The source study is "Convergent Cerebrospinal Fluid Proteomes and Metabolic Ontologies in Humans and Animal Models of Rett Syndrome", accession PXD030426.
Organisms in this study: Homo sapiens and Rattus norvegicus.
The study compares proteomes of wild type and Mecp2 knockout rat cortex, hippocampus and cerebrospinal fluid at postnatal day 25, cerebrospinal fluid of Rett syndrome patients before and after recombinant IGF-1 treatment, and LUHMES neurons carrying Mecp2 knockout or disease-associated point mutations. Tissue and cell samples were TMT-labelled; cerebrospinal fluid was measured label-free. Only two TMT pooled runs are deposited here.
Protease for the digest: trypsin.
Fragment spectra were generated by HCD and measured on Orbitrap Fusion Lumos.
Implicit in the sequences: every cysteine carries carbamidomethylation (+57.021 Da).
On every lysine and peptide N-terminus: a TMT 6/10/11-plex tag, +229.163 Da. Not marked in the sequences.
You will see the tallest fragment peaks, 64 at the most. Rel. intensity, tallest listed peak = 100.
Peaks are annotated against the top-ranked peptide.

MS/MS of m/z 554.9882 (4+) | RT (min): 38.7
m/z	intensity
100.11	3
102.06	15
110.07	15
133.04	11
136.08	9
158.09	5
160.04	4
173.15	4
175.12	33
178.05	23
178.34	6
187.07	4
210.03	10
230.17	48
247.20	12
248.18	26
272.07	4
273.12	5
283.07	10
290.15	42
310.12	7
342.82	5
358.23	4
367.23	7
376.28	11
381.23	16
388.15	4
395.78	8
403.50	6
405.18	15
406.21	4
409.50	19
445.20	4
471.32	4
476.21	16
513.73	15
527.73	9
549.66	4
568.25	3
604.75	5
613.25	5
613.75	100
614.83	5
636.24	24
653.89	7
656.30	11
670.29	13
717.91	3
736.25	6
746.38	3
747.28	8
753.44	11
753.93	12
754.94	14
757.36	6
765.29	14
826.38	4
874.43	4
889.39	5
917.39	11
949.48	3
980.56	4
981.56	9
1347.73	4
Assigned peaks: 102.06 = E immonium, 110.07 = H immonium, 133.04 = C(cam) immonium, 158.09 = y1-NH3, 175.12 = y1, 187.07 = AD internal, 230.17 = tag ion, 273.12 = y2-NH3, 290.15 = y2, 310.12 = y5-NH3^2, 367.23 = b1, 388.15 = y3-NH3, 405.18 = y3, 409.50 = b8^3, 476.21 = y4, 527.73 = b6^2, 604.75 = b8-H2O^2, 613.75 = b8^2, 636.24 = y5, 670.29 = b9^2, 747.28 = y6-H2O, 757.36 = b4, 765.29 = y6, 889.39 = a5, 917.39 = b5
Sequence: HTECCHGDLLECADDR
Confidence in the match: 0.99
Next best: none found
Precursor error: -0.5 ppm | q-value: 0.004 | From protein: Albumin (ALB, P02768) | Protein positions: 266-281 | Organism: Homo sapiens | Observed mass: 2215.924 Da | Order taken from the database: T2-C4, G7-D8